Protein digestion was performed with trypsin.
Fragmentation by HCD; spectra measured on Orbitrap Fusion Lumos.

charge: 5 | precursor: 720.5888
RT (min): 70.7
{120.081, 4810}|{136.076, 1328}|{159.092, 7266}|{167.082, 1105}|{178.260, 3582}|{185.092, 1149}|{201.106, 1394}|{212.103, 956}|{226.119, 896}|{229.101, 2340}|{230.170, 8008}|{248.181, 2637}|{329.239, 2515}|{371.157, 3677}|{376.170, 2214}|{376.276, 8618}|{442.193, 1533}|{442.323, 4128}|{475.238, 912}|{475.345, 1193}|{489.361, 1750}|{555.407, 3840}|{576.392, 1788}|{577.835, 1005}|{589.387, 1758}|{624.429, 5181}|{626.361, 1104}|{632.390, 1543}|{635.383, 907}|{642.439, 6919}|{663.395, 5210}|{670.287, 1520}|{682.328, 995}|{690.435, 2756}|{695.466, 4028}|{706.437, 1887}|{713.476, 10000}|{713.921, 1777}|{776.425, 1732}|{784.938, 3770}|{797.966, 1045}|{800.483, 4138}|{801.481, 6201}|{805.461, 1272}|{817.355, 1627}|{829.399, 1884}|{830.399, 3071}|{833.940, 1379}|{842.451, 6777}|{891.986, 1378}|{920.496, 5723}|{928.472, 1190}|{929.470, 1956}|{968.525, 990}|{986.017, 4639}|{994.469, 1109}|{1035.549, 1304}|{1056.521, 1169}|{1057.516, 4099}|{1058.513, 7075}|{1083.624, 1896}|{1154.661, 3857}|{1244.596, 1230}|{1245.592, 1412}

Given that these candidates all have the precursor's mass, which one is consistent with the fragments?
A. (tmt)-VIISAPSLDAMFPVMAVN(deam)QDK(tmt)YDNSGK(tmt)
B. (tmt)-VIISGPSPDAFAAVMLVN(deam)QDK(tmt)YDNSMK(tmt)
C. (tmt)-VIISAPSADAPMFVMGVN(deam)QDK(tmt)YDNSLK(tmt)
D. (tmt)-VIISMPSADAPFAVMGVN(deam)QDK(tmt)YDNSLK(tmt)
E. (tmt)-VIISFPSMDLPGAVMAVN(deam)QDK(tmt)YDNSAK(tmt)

Choice C, (tmt)-VIISAPSADAPMFVMGVN(deam)QDK(tmt)YDNSLK(tmt).

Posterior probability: 98%
Fragment annotation:
120.081  immonium F
136.076  immonium Y
167.082  int(PS-H2O)
185.092  int(PS)
201.106  int(PM-CO)
229.101  int(PM)
230.170  tag ion
329.239  b1
371.157  int(PSAD)
376.170  int(PMF)
376.276  y1
442.193  int(PSADA)
442.323  b2
475.238  int(PMFV)
489.361  y2
555.407  b3
576.392  y3
624.429  b4-H2O
642.439  b4
663.395  y7²⁺
690.435  y4
695.466  b5-H2O
713.476  b5
776.425  y9-NH3²⁺
784.938  y9²⁺
805.461  y5
833.940  y10-NH3²⁺
842.451  y10²⁺
891.986  y11²⁺
920.496  y12²⁺
968.525  y6
986.017  y13²⁺
1035.549  y14²⁺
1083.624  b9
1154.661  b10